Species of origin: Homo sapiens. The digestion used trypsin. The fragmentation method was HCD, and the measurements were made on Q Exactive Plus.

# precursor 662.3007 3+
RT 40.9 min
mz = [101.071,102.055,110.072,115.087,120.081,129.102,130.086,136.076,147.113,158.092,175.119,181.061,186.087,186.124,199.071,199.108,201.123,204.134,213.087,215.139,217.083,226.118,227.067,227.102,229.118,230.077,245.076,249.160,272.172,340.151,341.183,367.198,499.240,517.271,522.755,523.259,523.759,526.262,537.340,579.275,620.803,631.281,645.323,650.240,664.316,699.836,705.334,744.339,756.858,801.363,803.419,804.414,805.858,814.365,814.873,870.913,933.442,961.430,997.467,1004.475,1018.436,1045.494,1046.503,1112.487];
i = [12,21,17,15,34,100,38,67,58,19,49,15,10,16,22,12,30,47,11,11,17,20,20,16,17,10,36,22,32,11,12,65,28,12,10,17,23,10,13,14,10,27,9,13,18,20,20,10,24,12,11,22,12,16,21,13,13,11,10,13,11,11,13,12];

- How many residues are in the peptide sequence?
  Residue count: 17.

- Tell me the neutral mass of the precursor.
  Neutral mass = 3 × (m/z − 1.00728) = 1983.880 Da.

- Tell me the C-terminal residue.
  That is lysine (K).

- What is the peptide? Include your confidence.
  EDLDNASKDDRFPDYGK - near certain, 99%

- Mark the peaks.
  102.055	a1
120.081	Imm-F
129.102	y1-H2O
130.086	y1-NH3
136.076	Imm-Y
147.113	y1
158.092	int. NA-CO
186.087	int. NA
186.124	y2-H2O
201.123	int. DL-CO
204.134	y2
213.087	int. PD
217.083	a2
227.067	b2-H2O
229.118	int. DL
230.077	int. DN
245.076	b2
340.151	b3-H2O
367.198	y3
499.240	y8(2+)
579.275	y5
620.803	y10(2+)
664.316	y11(2+)
699.836	y12(2+)
756.858	y13(2+)
805.858	y14-NH3(2+)
814.365	y14(2+)
814.873	y14(2+) iso1
870.913	y15(2+)
997.467	y8

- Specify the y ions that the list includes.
  y1, y2, y3, y5, y8, y10, y11, y12, y13, y14 and y15.